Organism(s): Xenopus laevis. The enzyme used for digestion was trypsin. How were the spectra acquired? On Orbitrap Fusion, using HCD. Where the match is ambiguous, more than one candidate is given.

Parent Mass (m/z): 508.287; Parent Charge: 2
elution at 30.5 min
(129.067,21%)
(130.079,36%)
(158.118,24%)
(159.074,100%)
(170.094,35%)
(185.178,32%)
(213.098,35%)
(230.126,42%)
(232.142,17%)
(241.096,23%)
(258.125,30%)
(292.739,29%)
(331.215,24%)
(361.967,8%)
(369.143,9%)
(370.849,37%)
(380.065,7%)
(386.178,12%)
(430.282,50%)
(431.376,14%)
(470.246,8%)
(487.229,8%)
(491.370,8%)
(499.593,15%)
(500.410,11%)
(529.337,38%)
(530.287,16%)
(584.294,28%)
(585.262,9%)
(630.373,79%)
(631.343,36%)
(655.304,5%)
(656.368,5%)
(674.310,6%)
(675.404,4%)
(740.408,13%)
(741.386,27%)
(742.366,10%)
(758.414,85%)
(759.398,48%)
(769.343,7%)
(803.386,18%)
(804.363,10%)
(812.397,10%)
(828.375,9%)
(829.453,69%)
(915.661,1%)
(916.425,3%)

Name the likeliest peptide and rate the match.
WAQTVVVGR
Estimated probability: 99%
Also possible: none

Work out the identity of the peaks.
a(2) 230.126, y(2) 232.142, b(2) 258.125, y(3) 331.215, b(3)-NH3 369.143, b(3) 386.178, y(4) 430.282, b(4) 487.229, y(5) 529.337, y(6) 630.373

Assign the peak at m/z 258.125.
The ion b(2) accounts for m/z 258.125: the first 2 residues (WA), charge 1+.

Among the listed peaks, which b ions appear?
b2, b3 and b4.